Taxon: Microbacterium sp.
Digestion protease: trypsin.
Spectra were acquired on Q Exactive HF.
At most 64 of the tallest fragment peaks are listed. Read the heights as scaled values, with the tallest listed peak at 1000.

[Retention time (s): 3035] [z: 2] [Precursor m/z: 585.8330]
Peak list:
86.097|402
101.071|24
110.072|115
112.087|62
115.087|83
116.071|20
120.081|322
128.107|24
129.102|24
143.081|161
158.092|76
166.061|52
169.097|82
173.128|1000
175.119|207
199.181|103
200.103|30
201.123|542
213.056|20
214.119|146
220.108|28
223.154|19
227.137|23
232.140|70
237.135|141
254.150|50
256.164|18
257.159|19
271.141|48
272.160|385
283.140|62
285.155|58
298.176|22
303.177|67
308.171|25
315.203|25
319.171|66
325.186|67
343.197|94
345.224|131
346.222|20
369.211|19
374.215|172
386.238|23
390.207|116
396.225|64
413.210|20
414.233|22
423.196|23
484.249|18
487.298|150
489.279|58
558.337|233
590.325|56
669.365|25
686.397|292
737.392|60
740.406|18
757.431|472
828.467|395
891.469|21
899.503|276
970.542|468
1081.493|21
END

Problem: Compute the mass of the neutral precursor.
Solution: 1169.651 Da, found by subtracting 1.00728 from the m/z and multiplying the difference by 2.

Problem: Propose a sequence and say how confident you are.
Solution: SIAAAAQAIAAGR 0.99

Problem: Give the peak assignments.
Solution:
L/I immonium	86.097
Q immonium	101.071
R-NH3 immonium	112.087
internal AA-CO	115.087
internal AA	143.081
y1-NH3	158.092
a2	173.128
y1	175.119
internal AQ	200.103
b2	201.123
internal AAA	214.119
y2	232.140
b3-H2O	254.150
internal IAA	256.164
internal AAQ	271.141
b3	272.160
internal AAAA	285.155
y3	303.177
a4	315.203
b4-H2O	325.186
b4	343.197
y4	374.215
a5	386.238
b5-H2O	396.225
b5	414.233
y5	487.298
y6	558.337
y7-NH3	669.365
y7	686.397
y8-NH3	740.406
y8	757.431
y9	828.467
y10	899.503
y11	970.542

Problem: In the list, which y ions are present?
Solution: y1, y2, y3, y4, y5, y6, y7, y8, y9, y10 and y11.

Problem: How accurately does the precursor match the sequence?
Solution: The expected m/z is 585.8331, making the error -0.2 ppm.

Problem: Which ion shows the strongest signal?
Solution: That's a2 at m/z 173.128, in other words the first 2 residues (SI), charge 1+, minus CO.